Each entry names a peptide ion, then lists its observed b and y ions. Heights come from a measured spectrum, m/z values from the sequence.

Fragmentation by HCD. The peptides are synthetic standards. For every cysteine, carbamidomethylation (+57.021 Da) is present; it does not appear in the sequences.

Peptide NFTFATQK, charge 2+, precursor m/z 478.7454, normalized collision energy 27
```text
147.113 : 5 = y1
262.119 : 23 = b2
275.171 : 6 = y2
297.666 : 2 = y5²⁺
363.166 : 5 = b3
376.219 : 13 = y3
421.724 : 3 = y7²⁺
447.256 : 18 = y4
594.325 : 42 = y5
695.372 : 100 = y6
842.441 : 6 = y7
```

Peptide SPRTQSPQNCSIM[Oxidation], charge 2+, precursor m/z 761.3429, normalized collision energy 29
```text
166.053 : 70 = y1
279.137 : 29 = y2
498.746 : 13 = b9²⁺
526.200 : 15 = y4
622.278 : 17 = b11²⁺
657.331 : 100 = b6
678.820 : 16 = b12²⁺
865.354 : 55 = y7
882.443 : 18 = b8
996.486 : 34 = b9
1156.516 : 17 = b10
1243.548 : 24 = b11
1356.632 : 34 = b12
```

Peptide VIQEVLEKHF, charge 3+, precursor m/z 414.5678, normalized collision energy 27
```text
213.160 : 53 = b2
337.187 : 9 = y5²⁺
341.218 : 25 = b3
386.721 : 25 = y6²⁺
431.240 : 47 = y3
470.261 : 16 = b4
515.272 : 44 = y8²⁺
560.283 : 75 = y4
571.814 : 59 = y9²⁺
673.367 : 100 = y5
772.435 : 69 = y6
901.478 : 75 = y7
1029.536 : 6 = y8
```

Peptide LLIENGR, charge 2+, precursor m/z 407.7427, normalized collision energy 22
```text
227.175 : 36 = b2
294.659 : 11 = y5²⁺
340.259 : 2 = b3
346.183 : 7 = y3
351.201 : 4 = y6²⁺
475.226 : 27 = y4
588.310 : 100 = y5
701.394 : 13 = y6
```

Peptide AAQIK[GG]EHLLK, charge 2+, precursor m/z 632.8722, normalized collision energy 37
```text
143.081 : 54 = b2
147.113 : 65 = y1
260.197 : 56 = y2
271.140 : 82 = b3
373.281 : 27 = y3
384.224 : 11 = b4
441.264 : 5 = y6²⁺
497.806 : 10 = y7²⁺
510.340 : 54 = y4
561.835 : 2 = y8²⁺
597.354 : 4 = y9²⁺
626.362 : 4 = b5
639.382 : 51 = y5
881.520 : 100 = y6
892.464 : 11 = b7
994.604 : 69 = y7
1005.548 : 9 = b8
1118.632 : 3 = b9
1122.663 : 11 = y8
```

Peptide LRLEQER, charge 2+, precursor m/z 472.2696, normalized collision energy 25
```text
175.119 : 96 = y1
270.192 : 20 = b2
432.220 : 42 = y3
512.319 : 38 = b4
561.263 : 9 = y4
640.378 : 20 = b5
674.347 : 78 = y5
769.420 : 100 = b6
```

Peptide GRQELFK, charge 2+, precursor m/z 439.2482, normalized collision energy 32
```text
147.113 : 49 = y1
214.130 : 7 = b2
236.119 : 6 = b4²⁺
292.661 : 4 = b5²⁺
294.181 : 27 = y2
342.188 : 7 = b3
407.265 : 4 = y3
410.737 : 1 = y6²⁺
471.231 : 100 = b4
584.315 : 94 = b5
664.366 : 3 = y5
731.383 : 49 = b6
```

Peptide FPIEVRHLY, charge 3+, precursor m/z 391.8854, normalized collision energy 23
```text
182.081 : 4 = y1
245.128 : 2 = b2
295.165 : 3 = y2
344.200 : 6 = y5²⁺
408.722 : 2 = y6²⁺
440.245 : 6 = b7²⁺
465.264 : 21 = y7²⁺
487.255 : 2 = b4
496.787 : 3 = b8²⁺
513.790 : 100 = y8²⁺
588.325 : 1 = y4
687.394 : 3 = y5
816.436 : 11 = y6
929.520 : 2 = y7
```

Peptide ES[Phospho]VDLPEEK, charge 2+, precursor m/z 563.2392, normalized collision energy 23
```text
147.113 : 4 = y1
276.155 : 7 = y2
297.048 : 2 = b2
405.198 : 3 = y3
502.251 : 100 = y4
511.144 : 3 = b4
615.335 : 14 = y5
624.228 : 1 = b5
730.362 : 26 = y6
829.430 : 4 = y7
996.429 : 1 = y8
```

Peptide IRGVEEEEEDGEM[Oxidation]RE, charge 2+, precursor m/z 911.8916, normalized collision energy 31
```text
270.192 : 15 = b2
304.162 : 5 = y2
426.282 : 3 = b4
451.197 : 23 = y3
555.325 : 18 = b5
637.261 : 77 = y5
684.367 : 13 = b6
752.288 : 7 = y6
813.410 : 16 = b7
838.365 : 12 = b14²⁺
881.331 : 6 = y7
942.453 : 14 = b8
1010.373 : 7 = y8
1071.495 : 15 = b9
1139.416 : 6 = y9
1186.522 : 100 = b10
1268.458 : 5 = y10
1372.586 : 32 = b12
1397.501 : 4 = y11
1553.591 : 5 = y13
```

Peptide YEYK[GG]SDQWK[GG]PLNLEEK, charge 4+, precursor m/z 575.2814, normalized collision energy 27
```text
147.113 : 10 = y1
259.645 : 3 = y4²⁺
276.155 : 12 = y2
293.113 : 49 = b2
349.661 : 3 = b4²⁺
405.198 : 15 = y3
421.735 : 32 = y7²⁺
450.690 : 6 = b6²⁺
456.177 : 5 = b3
486.221 : 9 = b9³⁺
514.720 : 3 = b7²⁺
518.282 : 27 = y4
542.803 : 21 = y8²⁺
594.281 : 3 = b12³⁺
607.759 : 4 = b8²⁺
614.983 : 1 = y13³⁺
632.325 : 48 = y5
635.843 : 23 = y9²⁺
669.337 : 14 = y14³⁺
698.314 : 6 = b4
699.872 : 2 = y10²⁺
728.828 : 8 = b9²⁺
745.409 : 11 = y6
757.386 : 3 = y11²⁺
777.355 : 2 = b10²⁺
785.346 : 2 = b5
800.902 : 4 = y12²⁺
833.897 : 3 = b11²⁺
842.462 : 100 = y7
890.918 : 2 = b12²⁺
900.373 : 4 = b6
947.460 : 2 = b13²⁺
1028.432 : 6 = b7
1084.600 : 4 = y8
1214.511 : 4 = b8
```

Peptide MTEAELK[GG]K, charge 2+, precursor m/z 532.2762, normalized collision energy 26
```text
147.113 : 10 = y1
233.095 : 45 = b2
362.138 : 9 = b3
389.251 : 12 = y2
416.232 : 5 = y6²⁺
433.175 : 7 = b4
466.756 : 21 = y7²⁺
502.335 : 19 = y3
562.218 : 5 = b5
631.377 : 30 = y4
675.302 : 2 = b6
702.414 : 57 = y5
831.457 : 100 = y6
917.440 : 6 = b7
932.505 : 53 = y7
```

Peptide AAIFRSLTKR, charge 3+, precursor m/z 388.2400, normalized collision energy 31
```text
143.081 : 9 = b2
175.119 : 21 = y1
303.214 : 2 = y2
380.743 : 3 = y6²⁺
404.262 : 4 = y3
454.277 : 56 = y7²⁺
510.819 : 100 = y8²⁺
546.338 : 65 = y9²⁺
604.378 : 4 = y5
```

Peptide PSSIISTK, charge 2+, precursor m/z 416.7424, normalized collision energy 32
```text
147.113 : 25 = y1
185.092 : 25 = b2
248.160 : 23 = y2
272.124 : 11 = b3
335.193 : 54 = y3
385.208 : 13 = b4
448.277 : 31 = y4
498.292 : 3 = b5
561.361 : 10 = y5
585.324 : 2 = b6
648.393 : 45 = y6
735.425 : 100 = y7
```